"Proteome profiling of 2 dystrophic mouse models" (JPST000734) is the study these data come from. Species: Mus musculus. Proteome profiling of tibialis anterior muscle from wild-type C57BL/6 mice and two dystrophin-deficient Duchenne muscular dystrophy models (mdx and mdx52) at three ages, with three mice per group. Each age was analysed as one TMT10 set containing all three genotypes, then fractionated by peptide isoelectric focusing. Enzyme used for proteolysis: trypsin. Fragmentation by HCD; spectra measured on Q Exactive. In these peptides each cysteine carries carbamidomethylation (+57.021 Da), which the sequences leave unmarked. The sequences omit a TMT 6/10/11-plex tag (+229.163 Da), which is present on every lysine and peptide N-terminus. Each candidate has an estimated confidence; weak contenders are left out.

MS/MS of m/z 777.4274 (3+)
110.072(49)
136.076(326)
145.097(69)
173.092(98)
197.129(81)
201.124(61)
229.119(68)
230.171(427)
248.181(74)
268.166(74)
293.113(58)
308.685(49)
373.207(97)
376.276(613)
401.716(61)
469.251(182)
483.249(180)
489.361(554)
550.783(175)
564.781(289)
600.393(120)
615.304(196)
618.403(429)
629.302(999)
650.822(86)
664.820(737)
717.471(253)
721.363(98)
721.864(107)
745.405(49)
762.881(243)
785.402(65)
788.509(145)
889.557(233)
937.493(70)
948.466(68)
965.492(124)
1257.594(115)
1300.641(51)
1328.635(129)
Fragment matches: 376.28 [y1], 489.36 [y2], 618.40 [y3], 717.47 [y4], 788.51 [y5], 889.56 [y6], 308.69 [b3++], 745.41 [b4], 373.21 [b4++], 401.72 [b5++], 965.49 [b6], 483.25 [b6++], 564.78 [b7++], 1257.59 [b8], 629.30 [b8++], 1328.64 [b9], 664.82 [b9++], 721.36 [b10++], 600.39 [y3-H2O], 785.40 [b5-NH3], 948.47 [b6-NH3], 762.88 [b11-H2O++], 937.49 [a6], 1300.64 [a9], 145.10 [internal TA-CO], 173.09 [internal TA], 201.12 [internal VE-CO], 229.12 [internal VE], 293.11 [internal YE], 136.08 [imm Y], 230.17 [intact tag], 721.86 [b10++ 13C]
Best hit: RTEEGYYEAITAVELK (confident, 99%)
Modified residues: only the fixed ones | Elemental formula: C99[13C]8H170N22[15N]2O33 | Precursor error: +1.4 ppm | Explained intensity: 88% | Bonds covered: 13 of 15 | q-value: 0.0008 | Protein match: Titin (Ttn, A2ASS6) | Residues: 2010-2025